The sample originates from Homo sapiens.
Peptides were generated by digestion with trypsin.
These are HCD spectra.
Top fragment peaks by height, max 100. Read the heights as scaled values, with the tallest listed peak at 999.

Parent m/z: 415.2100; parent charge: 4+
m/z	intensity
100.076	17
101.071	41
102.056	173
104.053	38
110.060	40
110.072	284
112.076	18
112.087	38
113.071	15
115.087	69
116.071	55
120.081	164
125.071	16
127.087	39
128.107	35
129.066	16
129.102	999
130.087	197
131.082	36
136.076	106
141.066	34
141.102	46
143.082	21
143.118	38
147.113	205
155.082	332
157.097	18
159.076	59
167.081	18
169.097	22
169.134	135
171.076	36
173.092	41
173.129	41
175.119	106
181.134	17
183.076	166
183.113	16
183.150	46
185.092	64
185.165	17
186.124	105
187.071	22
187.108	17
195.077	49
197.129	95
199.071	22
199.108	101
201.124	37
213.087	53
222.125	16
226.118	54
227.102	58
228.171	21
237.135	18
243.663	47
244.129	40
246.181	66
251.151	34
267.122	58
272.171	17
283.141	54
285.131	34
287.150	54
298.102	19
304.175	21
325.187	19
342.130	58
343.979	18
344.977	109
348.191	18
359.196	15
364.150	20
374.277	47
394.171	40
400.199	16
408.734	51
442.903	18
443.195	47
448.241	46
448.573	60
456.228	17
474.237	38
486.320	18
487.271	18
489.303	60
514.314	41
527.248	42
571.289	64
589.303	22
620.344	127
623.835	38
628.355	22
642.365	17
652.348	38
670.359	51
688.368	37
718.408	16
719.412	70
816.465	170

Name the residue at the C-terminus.
Lysine, K.

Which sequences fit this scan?
EADPEDGKPVMDKVK (99%)

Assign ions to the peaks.
ion	m/z
a(1)	102.056
imm M	104.053
y(1)-H2O	129.102
y(1)-NH3	130.087
y(1)	147.113
a(2)	173.092
b(2)-H2O	183.076
y(2)-H2O	228.171
y(2)	246.181
b(3)-H2O	298.102
int DPE	342.130
y(3)	374.277
y(7) 2+	408.734
int PVMD	443.195
y(12) 3+	448.241
y(12) 3+ M+1	448.573
int VMDK	474.237
y(4)	489.303
int PEDGK	527.248
int PVMDK	571.289
y(5)	620.344
int PVMDKV	670.359
y(6)	719.412
y(7)	816.465